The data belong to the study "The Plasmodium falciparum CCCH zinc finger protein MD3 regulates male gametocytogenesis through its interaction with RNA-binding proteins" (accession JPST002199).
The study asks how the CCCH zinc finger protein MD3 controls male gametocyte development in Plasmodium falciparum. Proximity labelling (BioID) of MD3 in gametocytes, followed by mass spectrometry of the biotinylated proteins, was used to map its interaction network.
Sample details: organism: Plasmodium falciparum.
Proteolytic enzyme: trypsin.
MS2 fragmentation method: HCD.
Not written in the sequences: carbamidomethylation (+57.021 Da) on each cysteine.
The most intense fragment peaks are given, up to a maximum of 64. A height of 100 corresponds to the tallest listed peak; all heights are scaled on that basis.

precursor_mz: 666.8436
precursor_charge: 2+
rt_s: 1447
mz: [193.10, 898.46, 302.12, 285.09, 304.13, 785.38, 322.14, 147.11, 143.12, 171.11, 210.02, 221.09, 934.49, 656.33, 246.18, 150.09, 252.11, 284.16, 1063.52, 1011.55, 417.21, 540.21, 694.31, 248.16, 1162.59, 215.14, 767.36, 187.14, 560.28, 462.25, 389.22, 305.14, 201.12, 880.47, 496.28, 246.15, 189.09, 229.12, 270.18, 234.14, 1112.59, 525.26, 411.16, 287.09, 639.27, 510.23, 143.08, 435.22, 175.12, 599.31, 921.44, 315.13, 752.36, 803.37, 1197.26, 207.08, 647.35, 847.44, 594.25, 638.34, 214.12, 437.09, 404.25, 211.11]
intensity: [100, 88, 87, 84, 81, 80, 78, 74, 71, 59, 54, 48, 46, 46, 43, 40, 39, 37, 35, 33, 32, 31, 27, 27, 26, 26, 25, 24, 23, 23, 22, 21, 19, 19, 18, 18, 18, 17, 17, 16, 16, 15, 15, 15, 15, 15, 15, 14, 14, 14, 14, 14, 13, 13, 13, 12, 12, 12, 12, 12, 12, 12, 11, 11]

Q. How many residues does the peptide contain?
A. Peptide length = 12 residues.

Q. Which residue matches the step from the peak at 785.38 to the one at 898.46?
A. Gap of 113.08 observed, consistent with residue mass 113.08 for leucine or isoleucine (L/I).

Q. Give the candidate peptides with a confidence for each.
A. GYTLIEGHTDVK, 99%

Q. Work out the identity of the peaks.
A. 147.11 = y1 | 187.14 = internal TL-CO | 193.10 = a2 | 215.14 = internal TL | 221.09 = b2 | 246.18 = y2 | 304.13 = b3-H2O | 322.14 = b3 | 411.16 = internal GHTD | 417.21 = b4-H2O | 435.22 = b4 | 462.25 = y4 | 599.31 = y5 | 638.34 = y11++ | 656.33 = y6 | 767.36 = y7-H2O | 785.38 = y7 | 898.46 = y8 | 1011.55 = y9 | 1112.59 = y10
Probably co-isolated: AVVESSLNEAVSK, charge 2, m/z 666.85; its peaks: 171.11 = b2 | 234.14 = y2 | 270.18 = b3 | 404.25 = y4 | 934.49 = y9 | 1063.52 = y10 | 1162.59 = y11